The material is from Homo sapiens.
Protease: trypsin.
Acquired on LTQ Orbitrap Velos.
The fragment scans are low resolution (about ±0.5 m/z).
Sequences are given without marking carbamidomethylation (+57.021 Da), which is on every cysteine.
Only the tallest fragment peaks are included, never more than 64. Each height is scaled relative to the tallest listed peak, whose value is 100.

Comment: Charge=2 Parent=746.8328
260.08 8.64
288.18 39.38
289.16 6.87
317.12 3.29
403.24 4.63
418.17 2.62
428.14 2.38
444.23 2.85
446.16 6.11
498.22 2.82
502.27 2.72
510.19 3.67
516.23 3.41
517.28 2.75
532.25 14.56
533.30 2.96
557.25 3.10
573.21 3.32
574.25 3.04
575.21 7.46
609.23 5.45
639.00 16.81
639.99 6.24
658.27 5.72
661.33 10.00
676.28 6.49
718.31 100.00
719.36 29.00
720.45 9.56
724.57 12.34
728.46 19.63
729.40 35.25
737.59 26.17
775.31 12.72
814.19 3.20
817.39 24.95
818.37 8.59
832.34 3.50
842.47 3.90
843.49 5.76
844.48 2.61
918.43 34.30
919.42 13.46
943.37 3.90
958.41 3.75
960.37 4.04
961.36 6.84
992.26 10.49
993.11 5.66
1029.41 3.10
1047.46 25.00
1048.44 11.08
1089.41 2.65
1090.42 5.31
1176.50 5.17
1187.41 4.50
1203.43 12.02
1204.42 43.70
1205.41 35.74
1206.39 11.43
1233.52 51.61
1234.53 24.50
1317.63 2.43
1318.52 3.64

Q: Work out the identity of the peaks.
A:
* 288.18 = y2
* 403.24 = y3
* 532.25 = y4
* 661.33 = y5
* 718.31 = y6
* 817.39 = y7
* 918.43 = y8
* 1047.46 = y9
* 1176.50 = y10
* 1233.52 = y11
* 260.08 = b2
* 317.12 = b3
* 446.16 = b4
* 575.21 = b5
* 676.28 = b6
* 775.31 = b7
* 832.34 = b8
* 961.36 = b9
* 1090.42 = b10
* 1318.52 = b12
* 1029.41 = y9-H2O
* 428.14 = b4-H2O
* 557.25 = b5-H2O
* 658.27 = b6-H2O
* 943.37 = b9-H2O
* 1187.41 = b11-H2O
* 418.17 = a4
* 737.59 = precursor-H2O²⁺
* 533.30 = y4 isotope
* 719.36 = y6 isotope
* 818.37 = y7 isotope
* 919.42 = y8 isotope
* 1048.44 = y9 isotope
* 1234.53 = y11 isotope

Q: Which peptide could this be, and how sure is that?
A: MQGEETVGEEDIR
How sure: 0.99

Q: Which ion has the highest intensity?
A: That peak, m/z 718.31, is y6: the last 6 residues (GEEDIR), charge 1+.